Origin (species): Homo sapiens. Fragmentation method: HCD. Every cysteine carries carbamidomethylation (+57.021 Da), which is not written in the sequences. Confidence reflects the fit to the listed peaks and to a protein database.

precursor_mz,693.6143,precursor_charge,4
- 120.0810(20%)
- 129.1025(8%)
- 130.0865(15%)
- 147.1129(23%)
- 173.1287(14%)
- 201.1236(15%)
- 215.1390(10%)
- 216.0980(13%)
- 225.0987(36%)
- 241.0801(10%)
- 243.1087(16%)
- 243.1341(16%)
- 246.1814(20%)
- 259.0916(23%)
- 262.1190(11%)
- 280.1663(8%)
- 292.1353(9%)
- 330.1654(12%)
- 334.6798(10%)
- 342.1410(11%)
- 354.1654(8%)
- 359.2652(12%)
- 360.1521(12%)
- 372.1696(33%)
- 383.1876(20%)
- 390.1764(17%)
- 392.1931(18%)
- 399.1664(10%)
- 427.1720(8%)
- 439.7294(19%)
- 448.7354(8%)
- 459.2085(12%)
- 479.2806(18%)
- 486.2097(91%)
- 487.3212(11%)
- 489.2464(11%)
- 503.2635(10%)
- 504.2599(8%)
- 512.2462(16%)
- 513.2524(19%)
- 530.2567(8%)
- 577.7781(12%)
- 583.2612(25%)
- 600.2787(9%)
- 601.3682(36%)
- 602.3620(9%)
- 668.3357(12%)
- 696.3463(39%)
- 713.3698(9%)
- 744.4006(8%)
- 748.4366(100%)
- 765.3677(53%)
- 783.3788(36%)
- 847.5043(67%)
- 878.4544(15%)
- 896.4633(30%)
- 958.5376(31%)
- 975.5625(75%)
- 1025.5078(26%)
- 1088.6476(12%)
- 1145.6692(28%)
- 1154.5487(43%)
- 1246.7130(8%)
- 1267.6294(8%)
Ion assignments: 748.4366 is y6; 486.2097 is b4; 975.5625 is y8; 847.5043 is y7; 765.3677 is b7-H2O; 1154.5487 is b10; 696.3463 is b6; 601.3682 is y5; 783.3788 is b7; 225.0987 is b2; 372.1696 is b3; 958.5376 is y8-NH3; 896.4633 is b8; 1145.6692 is y10; 1025.5078 is b9; 583.2612 is b5; 147.1129 is y1; 259.0916 is int EE; 383.1876 is b7-H2O 2+; 246.1814 is y2; 120.0810 is Imm-F; 513.2524 is b9 2+; 439.7294 is b8-H2O 2+; 392.1931 is b7 2+; 390.1764 is int FNQ; 243.1087 is int NQ; 243.1341 is int LE; 878.4544 is b8-H2O; 130.0865 is y1-NH3; 201.1236 is int LS; 173.1287 is int LS-CO; 216.0980 is int NT; 459.2085 is int SLEE; 330.1654 is int SLE; 359.2652 is y3; 360.1521 is int GSNT; 577.7781 is b10 2+; 1088.6476 is y9; 487.3212 is y4; 489.2464 is int QVFN; 262.1190 is int FN; 215.1390 is int LE-CO; 241.0801 is int EE-H2O; 503.2635 is int FNQI; 292.1353 is b5 2+; 744.4006 is y14-NH3 2+; 448.7354 is b8 2+; 129.1025 is y1-H2O; 1246.7130 is y11; 1267.6294 is b11
Best candidate: SHFNPLSLEELGSNTGIQVFNQIVK
Estimated confidence: 99%
Formula: C124H195N33O39 | Precursor mass error: -0.3 ppm | Share of listed intensity explained: 89% | Protein: Glia-derived nexin (SERPINE2, P07093) | Protein's organism: Homo sapiens | Observed mass: 2770.428 Da